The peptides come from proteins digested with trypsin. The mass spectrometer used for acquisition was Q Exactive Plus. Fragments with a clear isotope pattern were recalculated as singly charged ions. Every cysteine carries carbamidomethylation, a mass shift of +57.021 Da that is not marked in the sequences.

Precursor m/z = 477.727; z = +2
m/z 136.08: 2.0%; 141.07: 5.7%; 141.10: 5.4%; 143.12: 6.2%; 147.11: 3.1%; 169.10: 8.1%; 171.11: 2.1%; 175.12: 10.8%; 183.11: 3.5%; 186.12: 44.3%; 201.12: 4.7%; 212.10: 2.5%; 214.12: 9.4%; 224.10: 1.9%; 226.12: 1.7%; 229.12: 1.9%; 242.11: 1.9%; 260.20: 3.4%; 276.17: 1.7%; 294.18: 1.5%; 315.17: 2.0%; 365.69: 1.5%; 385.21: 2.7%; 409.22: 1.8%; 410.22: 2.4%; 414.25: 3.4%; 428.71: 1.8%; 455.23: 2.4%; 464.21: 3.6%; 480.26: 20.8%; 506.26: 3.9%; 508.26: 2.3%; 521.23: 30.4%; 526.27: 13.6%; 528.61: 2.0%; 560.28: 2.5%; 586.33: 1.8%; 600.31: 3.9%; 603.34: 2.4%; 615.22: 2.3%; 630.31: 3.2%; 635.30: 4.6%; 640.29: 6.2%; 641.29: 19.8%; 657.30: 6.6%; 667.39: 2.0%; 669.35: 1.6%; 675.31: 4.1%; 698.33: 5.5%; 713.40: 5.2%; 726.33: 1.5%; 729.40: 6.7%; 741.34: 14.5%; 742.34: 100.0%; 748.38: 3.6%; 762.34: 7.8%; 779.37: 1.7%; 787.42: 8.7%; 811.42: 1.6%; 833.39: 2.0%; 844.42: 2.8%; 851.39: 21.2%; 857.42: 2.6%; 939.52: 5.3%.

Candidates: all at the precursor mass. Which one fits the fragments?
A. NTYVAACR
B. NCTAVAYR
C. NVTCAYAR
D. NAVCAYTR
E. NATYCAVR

Select C (NVTCAYAR).

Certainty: 98%
Marked peaks:
m/z 175.12: y_1
m/z 409.22: y_3
m/z 480.26: y_4
m/z 640.29: y_5
m/z 741.34: y_6
m/z 214.12: b_2
m/z 315.17: b_3
m/z 186.12: a_2
m/z 136.08: imm. Y